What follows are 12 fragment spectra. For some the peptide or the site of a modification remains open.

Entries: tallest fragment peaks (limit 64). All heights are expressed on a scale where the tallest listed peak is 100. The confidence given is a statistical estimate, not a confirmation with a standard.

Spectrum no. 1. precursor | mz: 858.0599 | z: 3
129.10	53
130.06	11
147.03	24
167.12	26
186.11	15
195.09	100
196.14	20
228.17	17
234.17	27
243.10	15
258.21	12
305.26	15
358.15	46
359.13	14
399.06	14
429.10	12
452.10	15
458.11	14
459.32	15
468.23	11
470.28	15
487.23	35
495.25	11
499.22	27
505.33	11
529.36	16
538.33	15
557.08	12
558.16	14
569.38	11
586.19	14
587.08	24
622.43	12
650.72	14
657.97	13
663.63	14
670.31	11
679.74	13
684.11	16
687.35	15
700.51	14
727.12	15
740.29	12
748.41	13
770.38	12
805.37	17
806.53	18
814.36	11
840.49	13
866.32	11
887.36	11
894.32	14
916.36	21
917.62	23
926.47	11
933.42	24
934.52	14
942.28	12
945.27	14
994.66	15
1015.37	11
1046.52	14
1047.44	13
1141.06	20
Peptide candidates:
1) GHYEVTGS(ph)DDEAGKLQGSGVSLASK (confident, 98%)
Calculated monoisotopic mass: 2571.1490 Da
Precursor mass error: +3.4 ppm
Matched intensity: 43%
Assigned peaks: 147.03 y(1), 234.17 y(2), 305.26 y(3), 505.33 y(5), 748.41 y(8), 805.37 y(9), 933.42 y(10), 1046.52 y(11), 195.09 b(2), 358.15 b(3), 487.23 b(4), 586.19 b(5), 687.35 b(6), 129.10 y(1)-H2O, 622.43 b(12)-H3PO4++, 650.72 b(13)-H3PO4++, 167.12 a(2), 359.13 b(3) 13C, 934.52 y(10) 13C

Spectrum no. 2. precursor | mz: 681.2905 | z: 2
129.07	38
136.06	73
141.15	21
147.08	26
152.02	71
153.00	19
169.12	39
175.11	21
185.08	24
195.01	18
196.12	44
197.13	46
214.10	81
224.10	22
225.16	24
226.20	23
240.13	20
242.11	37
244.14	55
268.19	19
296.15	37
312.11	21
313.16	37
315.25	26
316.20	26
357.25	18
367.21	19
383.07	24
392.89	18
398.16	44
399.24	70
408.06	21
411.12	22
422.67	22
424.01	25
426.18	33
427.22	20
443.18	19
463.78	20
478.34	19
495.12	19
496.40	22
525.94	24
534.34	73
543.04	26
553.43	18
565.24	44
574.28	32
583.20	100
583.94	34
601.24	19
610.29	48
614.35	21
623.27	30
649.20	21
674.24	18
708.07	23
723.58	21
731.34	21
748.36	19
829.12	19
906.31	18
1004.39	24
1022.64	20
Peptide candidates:
1) QIASSS(ph)PSLS(ph)PK (tentative, 60%)
2) QIASS(ph)SPSLS(ph)PK (doubtful, 25%)
3) QIAS(ph)SSPSLS(ph)PK (doubtful, 15%)
These differ only in where the modification sits.
Assigned peaks (best match): 147.08 y(1), 244.14 y(2), 411.12 y(3), 242.11 b(2), 129.07 y(1)-H2O, 426.18 y(4)-H3PO4, 610.29 y(6)-H3PO4, 224.10 b(2)-H2O, 225.16 b(2)-NH3, 296.15 b(3)-NH3, 383.07 b(4)-NH3, 214.10 a(2), 313.16 b(3) or y(3)-H3PO4

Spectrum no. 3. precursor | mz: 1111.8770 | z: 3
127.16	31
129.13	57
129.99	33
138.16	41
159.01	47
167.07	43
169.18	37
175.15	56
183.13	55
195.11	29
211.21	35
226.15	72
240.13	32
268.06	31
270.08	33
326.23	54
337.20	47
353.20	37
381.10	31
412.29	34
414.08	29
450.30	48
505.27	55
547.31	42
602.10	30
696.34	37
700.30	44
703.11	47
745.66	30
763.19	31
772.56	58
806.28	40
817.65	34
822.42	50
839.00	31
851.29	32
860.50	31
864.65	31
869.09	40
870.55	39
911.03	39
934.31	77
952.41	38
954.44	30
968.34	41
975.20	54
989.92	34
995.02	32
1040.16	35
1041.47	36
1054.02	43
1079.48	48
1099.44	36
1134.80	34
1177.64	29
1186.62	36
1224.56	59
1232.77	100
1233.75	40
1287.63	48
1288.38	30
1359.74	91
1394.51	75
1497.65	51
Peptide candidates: no confident match

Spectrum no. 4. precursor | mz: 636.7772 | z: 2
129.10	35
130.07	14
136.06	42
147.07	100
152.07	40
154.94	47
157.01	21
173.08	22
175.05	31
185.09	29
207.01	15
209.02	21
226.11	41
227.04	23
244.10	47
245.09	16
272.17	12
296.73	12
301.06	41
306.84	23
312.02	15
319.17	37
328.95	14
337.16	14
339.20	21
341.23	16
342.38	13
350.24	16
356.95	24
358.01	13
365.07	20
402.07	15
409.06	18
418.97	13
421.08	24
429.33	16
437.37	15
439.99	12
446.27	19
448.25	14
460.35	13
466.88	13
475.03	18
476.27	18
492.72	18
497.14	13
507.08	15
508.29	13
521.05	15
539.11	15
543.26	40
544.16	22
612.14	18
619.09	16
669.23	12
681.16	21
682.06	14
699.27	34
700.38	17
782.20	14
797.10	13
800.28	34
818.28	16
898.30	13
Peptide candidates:
1) SSSLTSS(ph)PEAAR (fairly confident, 90%)
2) SSSLTS(ph)SPEAAR (doubtful, 5%)
These differ only in where the modification sits.
Calculated monoisotopic mass: 1271.5395 Da
Precursor mass error: +0.3 ppm
Matched intensity: 26%
Assigned peaks (best match): 446.27 y(4), 543.26 y(5), 898.30 y(8), 699.27 y(7)-H3PO4, 800.28 y(8)-H3PO4, 244.10 b(3)-H2O, 147.07 a(2), 448.25 a(5), 157.01 b(2)-H2O or y(1)-H2O, 175.05 y(1) or b(2), 700.38 y(7)-H3PO4 13C

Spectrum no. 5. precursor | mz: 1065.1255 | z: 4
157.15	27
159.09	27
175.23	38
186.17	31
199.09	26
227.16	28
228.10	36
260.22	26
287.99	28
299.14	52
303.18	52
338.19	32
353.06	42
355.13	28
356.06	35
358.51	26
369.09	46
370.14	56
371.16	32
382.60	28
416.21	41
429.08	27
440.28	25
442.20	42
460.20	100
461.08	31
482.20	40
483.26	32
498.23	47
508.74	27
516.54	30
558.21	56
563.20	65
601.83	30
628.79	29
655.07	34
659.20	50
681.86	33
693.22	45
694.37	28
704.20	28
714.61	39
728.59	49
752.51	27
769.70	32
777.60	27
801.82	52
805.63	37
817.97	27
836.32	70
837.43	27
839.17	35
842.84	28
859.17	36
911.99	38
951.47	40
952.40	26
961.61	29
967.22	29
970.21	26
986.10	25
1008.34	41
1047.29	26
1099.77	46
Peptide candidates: unassigned

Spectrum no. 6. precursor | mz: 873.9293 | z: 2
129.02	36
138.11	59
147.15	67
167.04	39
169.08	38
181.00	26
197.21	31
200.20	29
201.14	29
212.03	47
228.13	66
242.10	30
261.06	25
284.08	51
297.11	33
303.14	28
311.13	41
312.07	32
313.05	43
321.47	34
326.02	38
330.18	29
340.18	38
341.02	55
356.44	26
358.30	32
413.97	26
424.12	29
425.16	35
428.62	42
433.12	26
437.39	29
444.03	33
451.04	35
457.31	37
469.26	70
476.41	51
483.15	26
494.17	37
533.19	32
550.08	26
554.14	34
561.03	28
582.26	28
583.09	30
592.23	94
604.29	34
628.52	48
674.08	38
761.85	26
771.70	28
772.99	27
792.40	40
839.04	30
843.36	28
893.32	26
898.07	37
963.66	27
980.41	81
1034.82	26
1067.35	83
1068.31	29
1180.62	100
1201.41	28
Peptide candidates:
1) TGS(ph)LQLSSTSIGTSSLK (leaning, 65%)
2) T(ph)GSLQLSSTSIGTSSLK (doubtful, 30%)
These differ only in where the modification sits.
Assigned peaks (best match): 147.15 y(1), 592.23 y(6), 792.40 y(8), 893.32 y(9), 980.41 y(10), 1067.35 y(11), 1180.62 y(12), 326.02 b(3), 129.02 y(1)-H2O, 242.10 y(2)-H2O, 330.18 y(3)-NH3, 228.13 b(3)-H3PO4, 341.02 b(4)-H3PO4, 469.26 b(5)-H3PO4, 550.08 b(5)-NH3, 582.26 b(6)-H3PO4, 1068.31 y(11) 13C

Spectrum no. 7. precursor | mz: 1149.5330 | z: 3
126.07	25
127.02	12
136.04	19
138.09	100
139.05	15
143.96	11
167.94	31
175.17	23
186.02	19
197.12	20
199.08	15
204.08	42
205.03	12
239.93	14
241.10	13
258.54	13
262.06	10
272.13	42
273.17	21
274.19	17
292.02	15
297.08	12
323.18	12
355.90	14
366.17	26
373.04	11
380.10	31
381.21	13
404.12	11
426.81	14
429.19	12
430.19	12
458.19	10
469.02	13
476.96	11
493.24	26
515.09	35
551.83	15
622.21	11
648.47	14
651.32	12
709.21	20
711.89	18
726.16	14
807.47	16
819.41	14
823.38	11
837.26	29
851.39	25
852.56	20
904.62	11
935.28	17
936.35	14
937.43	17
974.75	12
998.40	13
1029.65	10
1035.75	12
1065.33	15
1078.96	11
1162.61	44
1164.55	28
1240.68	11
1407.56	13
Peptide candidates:
1) LEHLESQVLDEQTYQEDEPTIAS(ph)PVGWPR (fairly confident, 95%)
2) LEHLESQVLDEQTYQEDEPT(ph)IASPVGWPR (doubtful, 5%)
These differ only in where the modification sits.
Calculated monoisotopic mass: 3445.5715 Da
Precursor mass error: +1.6 ppm
Matched intensity: 33%
Assigned peaks (best match): 175.17 y(1), 272.13 y(2), 458.19 y(3), 515.09 y(4), 380.10 b(3), 493.24 b(4), 622.21 b(5), 709.21 b(6), 837.26 b(7), 469.02 b(8)++, 1164.55 b(10), 1029.65 b(17)++, 851.39 y(8)-H3PO4, 1162.61 y(11)-H3PO4, 819.41 b(7)-H2O, 1240.68 b(21)-H2O++, 136.04 imm Y

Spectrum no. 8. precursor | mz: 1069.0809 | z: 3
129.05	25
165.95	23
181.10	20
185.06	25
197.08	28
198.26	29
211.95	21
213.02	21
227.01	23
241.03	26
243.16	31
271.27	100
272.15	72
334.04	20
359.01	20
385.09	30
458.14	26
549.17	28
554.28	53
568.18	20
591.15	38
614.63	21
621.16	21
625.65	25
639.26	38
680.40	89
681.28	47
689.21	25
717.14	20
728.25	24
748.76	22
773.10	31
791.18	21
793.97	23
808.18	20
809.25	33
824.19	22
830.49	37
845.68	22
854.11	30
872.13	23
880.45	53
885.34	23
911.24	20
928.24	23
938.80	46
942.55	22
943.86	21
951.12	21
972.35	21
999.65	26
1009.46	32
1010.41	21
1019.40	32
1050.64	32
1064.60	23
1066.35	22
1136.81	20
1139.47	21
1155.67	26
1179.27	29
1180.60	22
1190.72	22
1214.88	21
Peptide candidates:
1) RNPWS(ph)DDES(ph)KS(ph)ES(ph)DLEEAEPVVIPR as its M+1 isotope (confident, 99%)
Calculated monoisotopic mass: 3203.2176 Da
Matched intensity: 32%
Assigned peaks: 385.09 y(3), 680.40 y(6), 809.25 y(7), 880.45 y(8), 1009.46 y(9), 271.27 b(2), 554.28 b(4), 951.12 b(7), 639.26 b(10)-H3PO4++, 928.24 b(14)-H3PO4++, 129.05 a(1), 243.16 a(2), 681.28 y(6) 13C, 1010.41 y(9) 13C

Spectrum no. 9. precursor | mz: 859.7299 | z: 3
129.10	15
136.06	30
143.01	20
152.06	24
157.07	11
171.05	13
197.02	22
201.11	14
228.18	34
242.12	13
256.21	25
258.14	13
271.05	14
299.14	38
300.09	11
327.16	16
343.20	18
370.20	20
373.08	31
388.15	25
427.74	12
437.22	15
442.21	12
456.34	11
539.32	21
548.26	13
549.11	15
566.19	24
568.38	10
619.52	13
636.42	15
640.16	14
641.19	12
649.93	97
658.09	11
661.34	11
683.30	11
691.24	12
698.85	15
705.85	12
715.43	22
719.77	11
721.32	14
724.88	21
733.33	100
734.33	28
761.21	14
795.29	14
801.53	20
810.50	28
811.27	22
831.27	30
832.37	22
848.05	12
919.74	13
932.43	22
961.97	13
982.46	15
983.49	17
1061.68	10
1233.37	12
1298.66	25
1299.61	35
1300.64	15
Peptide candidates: none found

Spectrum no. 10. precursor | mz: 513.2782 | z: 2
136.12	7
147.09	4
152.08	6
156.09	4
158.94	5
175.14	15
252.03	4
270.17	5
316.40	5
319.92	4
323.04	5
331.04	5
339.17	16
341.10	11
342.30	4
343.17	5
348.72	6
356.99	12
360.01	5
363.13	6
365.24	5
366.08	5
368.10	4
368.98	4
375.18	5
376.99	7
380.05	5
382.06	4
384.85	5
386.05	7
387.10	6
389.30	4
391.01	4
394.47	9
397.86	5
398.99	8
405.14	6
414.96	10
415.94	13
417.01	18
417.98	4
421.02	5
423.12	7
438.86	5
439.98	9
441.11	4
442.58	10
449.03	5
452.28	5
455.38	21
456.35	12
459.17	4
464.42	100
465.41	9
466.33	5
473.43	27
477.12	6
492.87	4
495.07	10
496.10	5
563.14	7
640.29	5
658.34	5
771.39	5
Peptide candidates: no reliable match

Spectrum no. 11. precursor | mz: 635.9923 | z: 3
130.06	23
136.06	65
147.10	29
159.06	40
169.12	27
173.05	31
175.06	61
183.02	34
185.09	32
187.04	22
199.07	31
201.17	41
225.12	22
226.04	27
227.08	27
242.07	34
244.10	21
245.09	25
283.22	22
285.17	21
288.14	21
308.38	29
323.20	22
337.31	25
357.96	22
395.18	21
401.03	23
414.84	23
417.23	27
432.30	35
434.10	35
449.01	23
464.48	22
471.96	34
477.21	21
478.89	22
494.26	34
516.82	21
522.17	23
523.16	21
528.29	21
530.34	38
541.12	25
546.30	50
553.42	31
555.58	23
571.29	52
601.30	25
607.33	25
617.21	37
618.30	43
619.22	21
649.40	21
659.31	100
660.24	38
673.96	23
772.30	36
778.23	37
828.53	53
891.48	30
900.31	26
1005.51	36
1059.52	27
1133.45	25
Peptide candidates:
1) APT(ph)GGDLATLVLQVSPER as its M+2 isotope (leaning, 75%)
2) APTGGDLAT(ph)LVLQVSPER as its M+2 isotope (doubtful, 15%)
3) APTGGDLATLVLQVS(ph)PER as its M+2 isotope (doubtful, 10%)
These differ only in where the modification sits.
Assigned peaks (best match): 175.06 y(1), 401.03 y(3), 201.17 y(3)++, 828.53 y(7), 414.84 y(7)++, 464.48 y(8)++, 571.29 y(10)++, 607.33 y(11)++, 778.23 y(15)++, 169.12 b(2), 659.31 b(13)++, 546.30 b(12)-H3PO4++

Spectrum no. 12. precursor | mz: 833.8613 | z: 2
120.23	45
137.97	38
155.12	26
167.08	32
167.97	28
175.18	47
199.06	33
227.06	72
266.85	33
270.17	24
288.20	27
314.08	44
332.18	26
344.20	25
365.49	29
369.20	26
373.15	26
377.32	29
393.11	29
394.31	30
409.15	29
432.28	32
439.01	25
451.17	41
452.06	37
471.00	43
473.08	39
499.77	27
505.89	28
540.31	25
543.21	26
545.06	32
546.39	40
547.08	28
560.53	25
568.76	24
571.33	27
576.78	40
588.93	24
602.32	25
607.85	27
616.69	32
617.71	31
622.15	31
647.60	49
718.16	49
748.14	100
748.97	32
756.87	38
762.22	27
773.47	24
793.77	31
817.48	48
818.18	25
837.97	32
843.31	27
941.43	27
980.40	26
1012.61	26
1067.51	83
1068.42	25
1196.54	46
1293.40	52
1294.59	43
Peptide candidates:
1) GAFPESYS(ph)PTVFER (confident, 98%)
Calculated monoisotopic mass: 1665.7076 Da
Precursor mass error: +0.3 ppm
Matched intensity: 21%
Assigned peaks: 175.18 y(1), 451.17 y(3), 373.15 b(4), 817.48 y(7)-H3PO4, 980.40 y(8)-H3PO4, 1067.51 y(9)-H3PO4, 1196.54 y(10)-H3PO4, 571.33 b(6)-H2O, 647.60 y(11)-H3PO4++ or y(10)++, 120.23 imm F, 1068.42 y(9)-H3PO4 13C

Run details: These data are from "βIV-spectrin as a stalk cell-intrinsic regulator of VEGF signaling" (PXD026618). Sample source (organism): Mus musculus. Cell lysates in-gel digested with trypsin or in-solution digested with sequential TiO2/Fe-NTA phosphopeptide enrichment (n=3 per group); nanoLC-ESI-MS/MS positive mode on Orbitrap Fusion Lumos; Mascot/Scaffold search, Progenesis label-free quantification. Mass spectrometer: Orbitrap Fusion Lumos. Fragment masses are of low resolution, good to about 0.5 m/z.